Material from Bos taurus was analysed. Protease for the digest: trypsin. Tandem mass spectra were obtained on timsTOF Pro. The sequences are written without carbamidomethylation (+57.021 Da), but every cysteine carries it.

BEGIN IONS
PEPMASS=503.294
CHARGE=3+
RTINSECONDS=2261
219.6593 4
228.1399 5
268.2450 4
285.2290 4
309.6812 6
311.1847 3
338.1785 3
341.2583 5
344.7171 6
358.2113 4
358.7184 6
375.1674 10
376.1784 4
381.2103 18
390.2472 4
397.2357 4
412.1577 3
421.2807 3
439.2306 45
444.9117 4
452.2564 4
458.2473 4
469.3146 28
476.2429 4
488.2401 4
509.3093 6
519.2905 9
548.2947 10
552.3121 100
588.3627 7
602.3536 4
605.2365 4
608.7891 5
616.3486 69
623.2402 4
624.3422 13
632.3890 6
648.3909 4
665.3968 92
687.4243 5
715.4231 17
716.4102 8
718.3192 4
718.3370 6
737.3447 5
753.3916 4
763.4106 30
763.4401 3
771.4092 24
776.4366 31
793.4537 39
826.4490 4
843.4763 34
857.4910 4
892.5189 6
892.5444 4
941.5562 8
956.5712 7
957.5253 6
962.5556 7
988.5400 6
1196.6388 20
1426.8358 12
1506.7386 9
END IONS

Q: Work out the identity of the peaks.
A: {"y2 +YR": 338.1785, "y3 +T": 439.2306, "y4 +I": 552.3121, "y5 +I": 665.3968, "y6 +Q": 793.4537, "y6²⁺": 397.2357, "y7 +V": 892.5189, "b3 +KIV": 341.2583, "b5 +GA": 469.3146, "b6 +M(ox)": 616.3486, "b7 +V": 715.4231, "b7²⁺": 358.2113, "b8 +Q": 843.4763, "b9 +I": 956.5712, "y6-NH3": 776.4366, "b8-NH3": 826.4490, "a7": 687.4243, "int(M(ox)VQ)": 375.1674}

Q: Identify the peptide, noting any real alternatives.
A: KIVGAM(ox)VQIITYR
P(correct): 99%

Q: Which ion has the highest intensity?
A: The peak at m/z 552.3121 is y4: the last 4 residues (ITYR), charge 1+.

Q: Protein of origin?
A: Myeloperoxidase (MPO, A6QPT4), residues 422 to 434.

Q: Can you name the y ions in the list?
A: y2, y3, y4, y5, y6 and y7.